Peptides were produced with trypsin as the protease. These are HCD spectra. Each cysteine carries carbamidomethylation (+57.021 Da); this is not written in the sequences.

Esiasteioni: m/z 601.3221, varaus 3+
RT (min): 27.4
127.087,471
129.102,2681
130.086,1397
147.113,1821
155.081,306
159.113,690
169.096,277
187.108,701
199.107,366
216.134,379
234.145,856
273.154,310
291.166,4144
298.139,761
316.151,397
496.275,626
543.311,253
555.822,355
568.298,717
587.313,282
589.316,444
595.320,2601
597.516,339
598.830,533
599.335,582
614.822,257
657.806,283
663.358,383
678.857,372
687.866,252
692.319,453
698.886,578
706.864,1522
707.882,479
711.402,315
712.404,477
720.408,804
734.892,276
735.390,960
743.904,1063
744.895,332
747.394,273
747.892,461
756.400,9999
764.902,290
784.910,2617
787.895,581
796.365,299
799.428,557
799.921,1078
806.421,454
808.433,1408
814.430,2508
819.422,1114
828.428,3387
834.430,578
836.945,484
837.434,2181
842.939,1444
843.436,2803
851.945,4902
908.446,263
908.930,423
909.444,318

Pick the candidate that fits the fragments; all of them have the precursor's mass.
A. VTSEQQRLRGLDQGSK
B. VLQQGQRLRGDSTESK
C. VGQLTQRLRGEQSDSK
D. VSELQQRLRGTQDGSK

It's D: VSELQQRLRGTQDGSK. Matched b and y ions: 7 for A, 5 for B, 5 for C and 14 for D.

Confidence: 99%
Peak annotations: 129.102 y1-H2O | 130.086 y1-NH3 | 147.113 y1 | 159.113 a2 | 169.096 b2-H2O | 187.108 b2 | 216.134 y2-H2O | 234.145 y2 | 273.154 y3-H2O | 291.166 y3 | 298.139 b3-H2O | 316.151 b3 | 496.275 y13(3+) | 555.822 b9(2+) | 568.298 y15(3+) | 595.320 parent-H2O(3+) | 614.822 y11-NH3(2+) | 678.857 y12-NH3(2+) | 692.319 y7 | 698.886 b12(2+) | 735.390 y13-NH3(2+) | 743.904 y13(2+) | 747.394 b13-H2O(2+) | 747.892 b13-NH3(2+) | 756.400 b13(2+) | 784.910 b14(2+) | 799.428 y14-H2O(2+) | 799.921 y14-NH3(2+) | 808.433 y14(2+) | 819.422 b15-H2O(2+) | 828.428 b15(2+) | 842.939 y15-H2O(2+) | 843.436 y15-NH3(2+) | 851.945 y15(2+)